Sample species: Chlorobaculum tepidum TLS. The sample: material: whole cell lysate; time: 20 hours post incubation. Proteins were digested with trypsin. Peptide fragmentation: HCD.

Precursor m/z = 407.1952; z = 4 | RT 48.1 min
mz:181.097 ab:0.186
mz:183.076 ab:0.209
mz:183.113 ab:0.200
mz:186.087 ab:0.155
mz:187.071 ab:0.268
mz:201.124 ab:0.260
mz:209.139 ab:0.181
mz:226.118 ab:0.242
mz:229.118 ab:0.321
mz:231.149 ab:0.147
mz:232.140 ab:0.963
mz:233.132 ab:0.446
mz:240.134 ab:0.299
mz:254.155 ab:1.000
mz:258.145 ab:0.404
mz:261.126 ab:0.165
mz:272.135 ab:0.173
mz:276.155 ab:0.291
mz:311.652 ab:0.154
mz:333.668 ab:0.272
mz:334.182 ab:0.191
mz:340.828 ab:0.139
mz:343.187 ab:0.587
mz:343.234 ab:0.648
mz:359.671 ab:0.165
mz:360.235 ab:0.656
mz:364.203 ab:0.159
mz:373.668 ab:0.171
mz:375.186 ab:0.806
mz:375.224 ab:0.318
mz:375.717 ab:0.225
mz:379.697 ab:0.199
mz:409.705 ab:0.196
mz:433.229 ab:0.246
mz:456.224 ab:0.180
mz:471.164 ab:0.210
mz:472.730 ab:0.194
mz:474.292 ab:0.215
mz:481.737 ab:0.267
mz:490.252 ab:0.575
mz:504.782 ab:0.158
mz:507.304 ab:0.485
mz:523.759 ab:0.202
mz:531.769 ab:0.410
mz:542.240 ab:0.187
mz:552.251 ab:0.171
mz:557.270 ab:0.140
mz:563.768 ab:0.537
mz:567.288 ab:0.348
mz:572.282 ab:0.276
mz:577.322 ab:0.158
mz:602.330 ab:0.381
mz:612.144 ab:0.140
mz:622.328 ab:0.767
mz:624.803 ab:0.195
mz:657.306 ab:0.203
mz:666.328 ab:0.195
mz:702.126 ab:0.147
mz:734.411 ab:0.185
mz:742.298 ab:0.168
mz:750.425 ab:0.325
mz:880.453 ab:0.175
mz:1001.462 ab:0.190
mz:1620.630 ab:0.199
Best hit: EAIDAM(+15.99)NDKDFKGR
Probability: 99%
Chemical formula: C67H108N20O25S
Calculated mass: 1624.7515 Da
Precursor mass error: +0.1 ppm
Explained intensity: 35%
Bonds covered: 8 of 13
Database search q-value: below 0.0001
Protein: RNA-binding protein (CT0132, Q8KG36)
Organism: Chlorobaculum tepidum
Order not fixed by the main ion series: E1-A5, G13-R14
Annotation: 232.140 -> y2, 360.235 -> y3, 507.304 -> y4, 254.155 -> y4++, 622.328 -> y5, 750.425 -> y6, 375.717 -> y6++, 433.229 -> y7++, 490.252 -> y8++, 563.768 -> y9++, 481.737 -> y8-NH3++, 531.769 -> y9-CH4SO++, 183.076 -> b2-H2O